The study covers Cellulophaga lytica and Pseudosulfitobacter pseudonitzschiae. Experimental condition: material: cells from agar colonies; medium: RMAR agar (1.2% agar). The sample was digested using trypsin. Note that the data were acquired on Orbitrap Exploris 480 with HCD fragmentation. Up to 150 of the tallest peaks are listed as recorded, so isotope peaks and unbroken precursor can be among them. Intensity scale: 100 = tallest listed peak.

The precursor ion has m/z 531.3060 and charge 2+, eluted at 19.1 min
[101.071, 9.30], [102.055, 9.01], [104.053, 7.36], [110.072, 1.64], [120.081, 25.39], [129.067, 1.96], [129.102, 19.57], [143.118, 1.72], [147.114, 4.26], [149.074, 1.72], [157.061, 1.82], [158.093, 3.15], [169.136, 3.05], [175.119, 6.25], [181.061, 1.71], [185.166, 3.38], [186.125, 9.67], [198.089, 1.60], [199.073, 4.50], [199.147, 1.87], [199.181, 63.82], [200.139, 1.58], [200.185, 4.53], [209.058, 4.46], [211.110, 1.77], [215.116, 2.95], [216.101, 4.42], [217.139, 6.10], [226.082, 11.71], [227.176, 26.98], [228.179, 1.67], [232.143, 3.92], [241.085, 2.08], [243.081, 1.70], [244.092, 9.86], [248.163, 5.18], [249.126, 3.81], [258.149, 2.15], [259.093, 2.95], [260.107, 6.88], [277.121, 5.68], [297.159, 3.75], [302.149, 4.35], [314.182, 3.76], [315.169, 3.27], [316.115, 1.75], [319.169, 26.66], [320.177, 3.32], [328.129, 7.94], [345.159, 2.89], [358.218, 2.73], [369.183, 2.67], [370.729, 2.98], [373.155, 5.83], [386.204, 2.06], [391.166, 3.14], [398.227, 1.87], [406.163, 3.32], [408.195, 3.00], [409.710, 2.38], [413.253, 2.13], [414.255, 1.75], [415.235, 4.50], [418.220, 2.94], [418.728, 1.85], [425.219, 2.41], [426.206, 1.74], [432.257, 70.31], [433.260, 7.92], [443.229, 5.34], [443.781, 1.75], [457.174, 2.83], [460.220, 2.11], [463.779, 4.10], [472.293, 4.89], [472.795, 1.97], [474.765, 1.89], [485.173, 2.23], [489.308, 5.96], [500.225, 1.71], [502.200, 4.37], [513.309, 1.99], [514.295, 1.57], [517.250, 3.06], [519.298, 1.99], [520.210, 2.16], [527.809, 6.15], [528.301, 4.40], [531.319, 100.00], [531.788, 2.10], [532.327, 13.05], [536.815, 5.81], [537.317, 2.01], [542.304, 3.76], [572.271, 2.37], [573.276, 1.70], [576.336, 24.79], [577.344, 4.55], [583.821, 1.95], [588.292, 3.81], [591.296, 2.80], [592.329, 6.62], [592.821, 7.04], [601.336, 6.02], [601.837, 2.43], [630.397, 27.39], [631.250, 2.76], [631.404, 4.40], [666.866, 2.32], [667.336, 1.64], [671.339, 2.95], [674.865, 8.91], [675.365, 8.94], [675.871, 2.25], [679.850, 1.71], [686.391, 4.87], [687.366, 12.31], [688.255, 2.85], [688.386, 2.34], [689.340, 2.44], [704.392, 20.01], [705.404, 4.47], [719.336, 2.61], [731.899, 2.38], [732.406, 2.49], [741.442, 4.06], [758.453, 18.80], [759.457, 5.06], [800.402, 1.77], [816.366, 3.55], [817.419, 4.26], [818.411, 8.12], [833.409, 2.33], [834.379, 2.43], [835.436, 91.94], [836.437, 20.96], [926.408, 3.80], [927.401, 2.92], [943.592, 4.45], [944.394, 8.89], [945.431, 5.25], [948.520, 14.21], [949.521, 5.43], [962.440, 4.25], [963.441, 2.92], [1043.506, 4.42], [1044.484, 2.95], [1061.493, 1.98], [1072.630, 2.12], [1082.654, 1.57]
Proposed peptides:
  IIMQSGIATK, probability 99%
Molecular formula: C46H84N12O14S
Theoretical neutral mass: 1060.5951 Da
Observed mass: 1060.597 Da
Labelled peaks: 147.11 -> y1, 248.16 -> y2, 489.31 -> y5, 576.34 -> y6, 704.39 -> y7, 835.44 -> y8, 418.22 -> y8++, 948.52 -> y9, 474.77 -> y9++, 227.18 -> b2, 358.22 -> b3, 129.10 -> y1-H2O, 686.39 -> y7-H2O, 687.37 -> y7-NH3, 817.42 -> y8-H2O, 818.41 -> y8-NH3, 409.71 -> y8-NH3++, 199.18 -> a2, 386.20 -> int(QSGI), 460.22 -> int(IMQS), 101.07 -> immonium Q, 104.05 -> immonium M, 200.19 -> a2 M+1, 228.18 -> b2 M+1, 577.34 -> y6 M+1, 836.44 -> y8 M+1, 949.52 -> y9 M+1
Probably mixed in: ENFEEGKQVVISGR, charge 3, m/z 531.28; its peaks: 175.12 -> y1, 232.14 -> y2, 244.09 -> b2, 432.26 -> y4, 630.40 -> y6, 758.45 -> y7, 1061.49 -> b9